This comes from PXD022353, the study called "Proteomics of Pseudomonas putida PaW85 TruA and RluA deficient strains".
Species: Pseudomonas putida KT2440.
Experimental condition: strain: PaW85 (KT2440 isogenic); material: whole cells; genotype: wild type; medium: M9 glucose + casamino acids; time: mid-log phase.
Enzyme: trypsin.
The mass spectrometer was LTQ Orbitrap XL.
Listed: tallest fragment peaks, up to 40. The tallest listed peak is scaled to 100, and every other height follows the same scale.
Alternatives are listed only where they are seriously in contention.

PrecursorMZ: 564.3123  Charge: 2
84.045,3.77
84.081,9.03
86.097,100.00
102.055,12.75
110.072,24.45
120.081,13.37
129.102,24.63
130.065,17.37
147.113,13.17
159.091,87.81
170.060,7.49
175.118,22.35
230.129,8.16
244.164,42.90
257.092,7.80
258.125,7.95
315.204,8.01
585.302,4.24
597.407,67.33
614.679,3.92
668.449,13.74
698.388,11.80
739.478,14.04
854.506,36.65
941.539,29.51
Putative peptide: WSDAAPVLLR
Chance of being right: 0.99
Formula: C52H82N14O14; Share of listed intensity explained: 63%; Bond coverage: 6 of 9; From protein: Lipoprotein (PP_0139, Q88RJ0); Residues: 83-92; Order not shown by the fragments: P6-L9
Annotated peaks:
| m/z | ion |
|---|---|
| 86.097 | imm. L/I |
| 159.091 | imm. W |
| 597.407 | y5+ |
| 854.506 | y8+ |
| 941.539 | y9+ |
| 175.118 | y1+ |
| 739.478 | y7+ |
| 668.449 | y6+ |